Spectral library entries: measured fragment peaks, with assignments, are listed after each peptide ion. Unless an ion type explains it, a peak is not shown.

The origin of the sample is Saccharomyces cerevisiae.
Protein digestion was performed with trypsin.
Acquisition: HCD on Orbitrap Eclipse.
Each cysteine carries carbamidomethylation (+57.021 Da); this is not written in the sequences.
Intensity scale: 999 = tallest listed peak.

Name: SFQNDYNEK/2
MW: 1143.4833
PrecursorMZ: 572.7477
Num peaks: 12
207.112 999 a2
235.107 129 b2
258.143 77 y2-H2O
373.169 90 y3-NH3
390.197 162 y3
446.694 123 y7-H2O^2
553.263 171 y4
668.289 132 y5
782.336 539 y6
892.379 112 y7-H2O
893.364 422 y7-NH3
910.390 411 y7
Reliability: confident

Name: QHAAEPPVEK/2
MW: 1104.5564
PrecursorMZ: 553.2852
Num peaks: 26
248.113 245 b2-H2O
249.097 504 b2-NH3
258.146 128 y2-H2O
266.122 80 b2
276.156 162 y2
294.182 50 int(PPV)
308.644 90 b6-H2O^2
320.134 260 b3-NH3
337.160 46 b3
391.172 165 b4-NH3
423.224 116 int(EPPV)
472.273 100 y4
489.255 84 y9^2
519.230 197 b5-H2O
520.216 272 b5-NH3
537.235 66 b5
544.279 868 prec-H2O^2
544.775 909 prec-NH3^2
569.328 999 y5
617.267 58 b6-NH3
680.365 64 y6-H2O
698.373 96 y6
769.407 251 y7
812.399 62 b8-H2O
840.444 540 y8
941.433 83 b9-H2O
Reliability: confident

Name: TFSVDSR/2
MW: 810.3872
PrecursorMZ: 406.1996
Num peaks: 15
158.093 60 y1-NH3
159.113 34 int(SV-CO)
169.096 40 int(SV-H2O)
175.118 129 y1
187.107 112 int(SV)
215.102 52 int(VD)
221.127 999 a2
249.122 123 b2
262.150 756 y2
360.150 61 y3-NH3
377.176 99 y3
476.243 79 y4
563.276 992 y5
692.335 52 y6-H2O
710.347 94 y6
Reliability: confident